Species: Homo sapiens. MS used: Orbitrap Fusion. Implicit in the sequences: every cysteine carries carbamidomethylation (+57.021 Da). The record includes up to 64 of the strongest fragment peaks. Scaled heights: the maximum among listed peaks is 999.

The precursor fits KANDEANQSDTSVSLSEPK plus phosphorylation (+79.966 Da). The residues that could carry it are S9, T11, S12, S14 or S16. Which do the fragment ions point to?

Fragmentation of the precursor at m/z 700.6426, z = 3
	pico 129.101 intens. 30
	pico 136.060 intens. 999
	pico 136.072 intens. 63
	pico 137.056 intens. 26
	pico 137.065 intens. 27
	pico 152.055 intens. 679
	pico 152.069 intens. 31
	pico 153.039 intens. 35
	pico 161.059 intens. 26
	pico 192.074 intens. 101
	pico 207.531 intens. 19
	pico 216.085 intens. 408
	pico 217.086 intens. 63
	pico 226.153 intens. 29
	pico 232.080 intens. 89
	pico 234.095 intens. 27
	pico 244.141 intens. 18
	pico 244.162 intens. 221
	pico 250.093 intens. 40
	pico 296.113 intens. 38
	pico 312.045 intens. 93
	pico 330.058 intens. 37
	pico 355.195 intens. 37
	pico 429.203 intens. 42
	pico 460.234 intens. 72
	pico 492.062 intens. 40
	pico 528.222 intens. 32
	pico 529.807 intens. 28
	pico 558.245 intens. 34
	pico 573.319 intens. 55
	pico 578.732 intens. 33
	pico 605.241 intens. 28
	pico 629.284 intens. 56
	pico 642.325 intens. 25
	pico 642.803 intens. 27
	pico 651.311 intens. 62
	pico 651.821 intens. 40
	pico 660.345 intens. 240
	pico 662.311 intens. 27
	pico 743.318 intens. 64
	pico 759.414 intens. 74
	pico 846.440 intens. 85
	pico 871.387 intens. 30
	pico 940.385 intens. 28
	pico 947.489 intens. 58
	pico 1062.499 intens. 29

Site assignment: S9 (KANDEANQS(ph)DTSVSLSEPK). Evidence: y9 at 947.489 and y10 at 1062.499. Fits S9. Does not fit T11. Localization to S9 is in line with y8 at 846.440, y9 at 947.489 and y10 at 1062.499; localization to S12 is not. The evidence from y6 at 660.345, y7 at 759.414 and y8 at 846.440 fits S9 and not S14.

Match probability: 99%
Ions assigned:
244.162 y2
460.234 y4
573.319 y5
660.345 y6
759.414 y7
846.440 y8
947.489 y9
1062.499 y10
429.203 b4
558.245 b5
629.284 b6
743.318 b7
871.387 b8
129.101 y1-H2O
226.153 y2-H2O
355.195 y3-H2O
642.325 y6-H2O
940.385 b9-H3PO4
528.222 b10-H3PO4^2+
578.732 b11-H3PO4^2+